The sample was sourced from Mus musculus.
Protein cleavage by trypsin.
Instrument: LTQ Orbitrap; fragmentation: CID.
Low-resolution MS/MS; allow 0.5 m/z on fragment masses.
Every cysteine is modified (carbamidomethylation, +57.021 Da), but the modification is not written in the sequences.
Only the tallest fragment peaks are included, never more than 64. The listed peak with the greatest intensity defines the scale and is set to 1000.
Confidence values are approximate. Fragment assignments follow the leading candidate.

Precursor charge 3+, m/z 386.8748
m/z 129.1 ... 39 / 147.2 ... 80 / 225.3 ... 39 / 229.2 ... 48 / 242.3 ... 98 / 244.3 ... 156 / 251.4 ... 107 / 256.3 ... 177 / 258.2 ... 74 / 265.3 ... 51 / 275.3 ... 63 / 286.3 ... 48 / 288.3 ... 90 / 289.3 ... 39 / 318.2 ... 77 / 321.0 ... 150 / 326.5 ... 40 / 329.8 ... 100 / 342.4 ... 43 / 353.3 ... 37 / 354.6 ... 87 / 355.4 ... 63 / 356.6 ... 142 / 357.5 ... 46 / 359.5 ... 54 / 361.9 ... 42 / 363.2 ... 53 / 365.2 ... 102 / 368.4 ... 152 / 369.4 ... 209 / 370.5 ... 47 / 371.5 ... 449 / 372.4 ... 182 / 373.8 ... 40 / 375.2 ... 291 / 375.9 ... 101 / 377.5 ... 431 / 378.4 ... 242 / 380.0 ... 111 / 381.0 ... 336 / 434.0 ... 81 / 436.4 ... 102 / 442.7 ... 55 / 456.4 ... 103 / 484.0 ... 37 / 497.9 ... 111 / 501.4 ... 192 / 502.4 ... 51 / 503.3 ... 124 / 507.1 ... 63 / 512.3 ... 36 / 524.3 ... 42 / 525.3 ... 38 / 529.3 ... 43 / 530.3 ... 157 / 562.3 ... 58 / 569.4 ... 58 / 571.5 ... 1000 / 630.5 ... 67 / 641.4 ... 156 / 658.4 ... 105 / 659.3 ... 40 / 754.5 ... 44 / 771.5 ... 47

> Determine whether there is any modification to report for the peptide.
Negative.

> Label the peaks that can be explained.
377.5 [b6-H2O²⁺], 381.0 [prec-H2O³⁺], 501.4 [y4], 256.3 [b4-H2O²⁺], 497.9 [b8-H2O²⁺], 251.4 [y4²⁺], 658.4 [b5], 329.8 [b5²⁺], 147.2 [y1], 630.5 [y5], 275.3 [y2], 265.3 [b4²⁺], 502.4 [y4 iso1], 771.5 [b6], 529.3 [b4], 659.3 [b5 iso1]

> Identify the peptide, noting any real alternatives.
QREDELIQK, probability 90%

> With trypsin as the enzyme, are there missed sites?
1, after R2.

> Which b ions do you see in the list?
b4, b5 and b6.